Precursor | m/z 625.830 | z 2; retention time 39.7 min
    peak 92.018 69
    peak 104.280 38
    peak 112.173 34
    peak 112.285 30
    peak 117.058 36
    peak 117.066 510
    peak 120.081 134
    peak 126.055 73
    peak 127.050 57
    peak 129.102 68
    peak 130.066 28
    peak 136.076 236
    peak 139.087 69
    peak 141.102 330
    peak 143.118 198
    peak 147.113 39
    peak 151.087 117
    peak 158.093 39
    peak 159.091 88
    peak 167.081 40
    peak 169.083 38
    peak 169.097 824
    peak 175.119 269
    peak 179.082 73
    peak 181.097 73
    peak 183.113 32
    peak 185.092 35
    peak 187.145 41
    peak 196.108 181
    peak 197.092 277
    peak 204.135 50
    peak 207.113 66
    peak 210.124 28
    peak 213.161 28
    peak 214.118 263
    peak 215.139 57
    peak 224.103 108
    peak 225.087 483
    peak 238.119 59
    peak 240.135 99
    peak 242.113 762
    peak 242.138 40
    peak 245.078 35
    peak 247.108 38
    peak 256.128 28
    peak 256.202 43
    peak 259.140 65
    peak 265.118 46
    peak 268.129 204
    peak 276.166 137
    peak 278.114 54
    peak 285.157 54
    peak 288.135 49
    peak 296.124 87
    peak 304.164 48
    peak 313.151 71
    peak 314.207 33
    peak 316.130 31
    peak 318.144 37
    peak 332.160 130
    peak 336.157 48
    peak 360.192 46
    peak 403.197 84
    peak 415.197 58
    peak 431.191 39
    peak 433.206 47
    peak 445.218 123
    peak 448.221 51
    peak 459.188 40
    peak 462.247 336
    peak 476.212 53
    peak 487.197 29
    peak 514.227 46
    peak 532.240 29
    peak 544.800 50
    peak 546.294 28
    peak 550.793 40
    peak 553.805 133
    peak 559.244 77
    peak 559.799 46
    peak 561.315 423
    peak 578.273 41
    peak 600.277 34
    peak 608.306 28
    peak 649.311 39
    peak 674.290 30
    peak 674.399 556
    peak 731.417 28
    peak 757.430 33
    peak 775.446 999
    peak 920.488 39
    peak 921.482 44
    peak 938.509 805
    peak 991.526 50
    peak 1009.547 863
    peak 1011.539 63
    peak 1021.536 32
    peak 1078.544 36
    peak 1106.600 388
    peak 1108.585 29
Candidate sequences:
1. (+57.02)-SPAYTLVWTR (confidence 0.75)
Observed mass: 1249.645 Da
Identified fragments: y6 at 775.446, y8 at 1009.547, internal-PA at 169.097, y7 at 938.509, b2 at 242.113, y5 at 674.399, a1 at 117.066, y4 at 561.315, y9 at 1106.600, y3 at 462.247, internal-PA-CO at 141.102, y1 at 175.119, a2 at 214.118, Y immonium at 136.076, y2 at 276.166, y9^2 at 553.805, internal-PAY at 332.160, y3-NH3 at 445.218, b2-H2O at 224.103, W immonium at 159.091, b3 at 313.151, y2-NH3 at 259.140, internal-TL at 215.139, a3 at 285.157, b4 at 476.212, a4 at 448.221, y9-H2O^2 at 544.800, internal-WT at 288.135, internal-AYT at 336.157, internal-PAYT at 433.206, internal-YT at 265.118, y7-NH3 at 921.482, internal-TL-CO at 187.145, y1-NH3 at 158.093, internal-YT-H2O at 247.108, internal-AYT-H2O at 318.144, internal-TLV at 314.207, y6-H2O at 757.430, internal-PAYTL at 546.294, internal-LV at 213.161

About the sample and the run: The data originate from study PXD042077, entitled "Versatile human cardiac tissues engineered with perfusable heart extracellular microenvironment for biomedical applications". The sample was prepared from Sus scrofa domesticus. Sample details: material: decellularized heart extracellular matrix hydrogel. Digestion: trypsin. Acquisition details: instrument Q Exactive HF, fragmentation HCD.